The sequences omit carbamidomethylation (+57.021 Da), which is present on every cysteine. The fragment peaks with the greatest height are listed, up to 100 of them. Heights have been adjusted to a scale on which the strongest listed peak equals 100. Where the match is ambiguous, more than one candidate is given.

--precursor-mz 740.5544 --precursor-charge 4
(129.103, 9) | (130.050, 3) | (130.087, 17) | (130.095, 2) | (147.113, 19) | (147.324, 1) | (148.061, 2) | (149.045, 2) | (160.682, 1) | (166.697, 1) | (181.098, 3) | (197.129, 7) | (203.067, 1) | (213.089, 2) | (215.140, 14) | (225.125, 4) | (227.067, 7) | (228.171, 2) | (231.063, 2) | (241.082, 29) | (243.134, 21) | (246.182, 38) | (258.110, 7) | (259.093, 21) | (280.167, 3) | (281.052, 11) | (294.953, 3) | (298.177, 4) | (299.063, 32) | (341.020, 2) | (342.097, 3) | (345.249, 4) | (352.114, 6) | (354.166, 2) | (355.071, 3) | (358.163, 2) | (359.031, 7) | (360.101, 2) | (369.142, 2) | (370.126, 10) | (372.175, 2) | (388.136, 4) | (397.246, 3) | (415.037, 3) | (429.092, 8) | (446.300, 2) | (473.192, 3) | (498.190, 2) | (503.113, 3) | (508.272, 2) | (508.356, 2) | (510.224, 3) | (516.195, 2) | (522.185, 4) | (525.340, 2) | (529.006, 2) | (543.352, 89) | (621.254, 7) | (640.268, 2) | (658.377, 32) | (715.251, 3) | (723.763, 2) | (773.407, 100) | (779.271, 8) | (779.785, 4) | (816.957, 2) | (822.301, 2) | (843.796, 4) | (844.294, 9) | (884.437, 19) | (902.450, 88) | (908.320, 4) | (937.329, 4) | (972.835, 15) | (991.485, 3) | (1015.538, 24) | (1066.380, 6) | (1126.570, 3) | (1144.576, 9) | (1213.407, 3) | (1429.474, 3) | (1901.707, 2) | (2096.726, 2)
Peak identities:
- y1, 147.11
- y2, 246.18
- y3, 345.25
- y4, 446.30
- y5, 543.35
- y6, 658.38
- y7, 773.41
- y8, 902.45
- y9, 1015.54
- y9^2, 508.27
- y10, 1144.58
- b2, 203.07
- b7, 822.30
- b8, 937.33
- b9, 1066.38
- b10, 1213.41
- b12, 1429.47
- b12^2, 715.25
- b13^2, 779.27
- b14^2, 843.80
- b15^2, 908.32
- b16^2, 972.84
- y1-18, 129.10
- y1-17, 130.09
- y2-18, 228.17
- y4-17^2, 215.14
- y5-18, 525.34
- y8-18, 884.44
- y10-18, 1126.57
- int(DP), 213.09
- int(EL-18), 225.13
- int(DD), 231.06
- int(EE-18), 241.08
- int(EL), 243.13
- int(EQ), 258.11
- int(EE), 259.09
- int(PTV-18), 280.17
- int(PTV), 298.18
- int(EEL-18), 354.17
- int(LED), 358.16
- int(EEE-18), 370.13
- int(EEL), 372.18
- int(EEE), 388.14
- int(PTVV), 397.25
- int(LEDD), 473.19
- int(EQEE), 516.20
Top candidate: SDEESHHDEM(+15.99)SEQEEELEDDPTVVK
Assignment confidence: 99%
Elemental formula: C118H179N31O56S
Bonds covered: 18 of 24
Protein's organism: Homo sapiens
Observed mass: 2958.188 Da
Order not shown by the fragments: S1-D2, E3-H7, S11-E12

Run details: The sample under study is from Homo sapiens. Dissociation method: HCD.